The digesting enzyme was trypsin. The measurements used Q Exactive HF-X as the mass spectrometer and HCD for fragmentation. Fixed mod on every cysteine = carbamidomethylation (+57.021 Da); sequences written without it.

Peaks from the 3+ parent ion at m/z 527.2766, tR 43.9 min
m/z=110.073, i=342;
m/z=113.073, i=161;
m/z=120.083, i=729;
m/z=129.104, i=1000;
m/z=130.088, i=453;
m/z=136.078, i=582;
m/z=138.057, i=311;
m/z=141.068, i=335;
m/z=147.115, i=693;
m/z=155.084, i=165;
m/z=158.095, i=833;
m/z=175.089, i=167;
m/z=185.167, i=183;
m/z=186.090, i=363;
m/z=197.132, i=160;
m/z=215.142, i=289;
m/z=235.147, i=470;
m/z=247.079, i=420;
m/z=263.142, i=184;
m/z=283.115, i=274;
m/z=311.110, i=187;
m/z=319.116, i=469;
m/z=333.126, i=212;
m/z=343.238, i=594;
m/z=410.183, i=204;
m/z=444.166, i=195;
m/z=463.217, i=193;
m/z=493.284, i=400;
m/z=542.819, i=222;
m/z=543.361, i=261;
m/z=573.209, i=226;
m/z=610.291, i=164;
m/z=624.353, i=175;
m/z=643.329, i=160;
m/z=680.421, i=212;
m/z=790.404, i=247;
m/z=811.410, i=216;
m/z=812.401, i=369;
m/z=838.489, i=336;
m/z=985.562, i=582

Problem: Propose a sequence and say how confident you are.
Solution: NAM[+15.9949]YVFSAHSLPVK (99%)

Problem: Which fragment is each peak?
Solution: 147.115 y1; 343.238 y3; 543.361 y5; 680.421 y6; 838.489 y8; 985.562 y9; 493.284 y9(2+); 542.819 y10(2+); 624.353 y11(2+); 186.090 b2; 333.126 b3; 129.104 y1-H2O; 130.088 y1-NH3; 610.291 b11-H2O(2+); 158.095 a2; 197.132 internal PV; 235.147 internal YV-CO; 263.142 internal YV; 283.115 internal M[+15.9949]Y-CO; 311.110 internal M[+15.9949]Y; 410.183 internal M[+15.9949]YV; 110.073 immonium H; 120.083 immonium F; 136.078 immonium Y

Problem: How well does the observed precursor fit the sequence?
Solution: The theoretical value, m/z 527.2694, yields a relative error of +13.6 ppm.

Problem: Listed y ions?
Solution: y1, y3, y5, y6, y8, y9, y10 and y11.

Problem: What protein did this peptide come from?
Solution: Coproporphyrin III ferrochelatase (hemH, A0A2X0R689, Brochothrix thermosphacta), residues 174 to 187.

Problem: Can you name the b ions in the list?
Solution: b2 and b3.